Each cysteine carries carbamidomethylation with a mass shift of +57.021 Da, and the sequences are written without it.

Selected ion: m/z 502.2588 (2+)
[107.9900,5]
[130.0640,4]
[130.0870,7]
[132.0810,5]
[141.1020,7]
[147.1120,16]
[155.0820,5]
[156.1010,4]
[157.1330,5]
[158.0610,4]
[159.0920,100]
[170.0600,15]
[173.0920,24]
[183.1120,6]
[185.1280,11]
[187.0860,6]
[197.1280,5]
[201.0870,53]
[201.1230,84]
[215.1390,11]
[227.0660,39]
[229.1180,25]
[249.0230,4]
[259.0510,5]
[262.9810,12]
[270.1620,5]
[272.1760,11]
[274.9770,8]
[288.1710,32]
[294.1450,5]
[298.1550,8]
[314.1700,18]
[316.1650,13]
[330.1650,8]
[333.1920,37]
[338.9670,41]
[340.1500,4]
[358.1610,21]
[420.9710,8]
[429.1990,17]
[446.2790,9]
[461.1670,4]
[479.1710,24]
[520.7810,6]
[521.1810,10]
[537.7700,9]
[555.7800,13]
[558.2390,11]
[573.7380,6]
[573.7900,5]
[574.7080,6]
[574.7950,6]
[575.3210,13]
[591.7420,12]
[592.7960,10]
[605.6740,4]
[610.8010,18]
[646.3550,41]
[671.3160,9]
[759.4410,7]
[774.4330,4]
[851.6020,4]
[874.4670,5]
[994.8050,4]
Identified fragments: {"147.1120": "y1", "333.1920": "y2", "446.2790": "y3", "575.3210": "y4", "646.3550": "y5", "759.4410": "y6", "874.4670": "y7", "358.1610": "b3", "429.1990": "b4", "558.2390": "b5", "671.3160": "b6", "130.0870": "y1-NH3", "316.1650": "y2-NH3", "227.0660": "b2-H2O", "340.1500": "b3-H2O", "330.1650": "a3", "314.1700": "internal LAE", "159.0920": "Imm-W"}
First choice: [+42.0106]-SDLAELWK - near certain, 99%
Mods: acetylation on the N-terminus; Calculated monoisotopic mass: 1002.5022 Da; Mass error: +0.8 ppm; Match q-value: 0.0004; From protein: Arginine kinase (MGAL_10B039074, A0A8B6G3L2); Position in protein: 21-28; Species: Mytilus galloprovincialis; Measured neutral mass: 1002.503 Da

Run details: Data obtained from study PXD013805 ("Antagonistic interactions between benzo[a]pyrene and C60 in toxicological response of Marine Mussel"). Sample from Mytilus galloprovincialis. Conditions of this sample: material: digestive gland. Digestion was done with trypsin. MS used: LTQ Orbitrap Velos.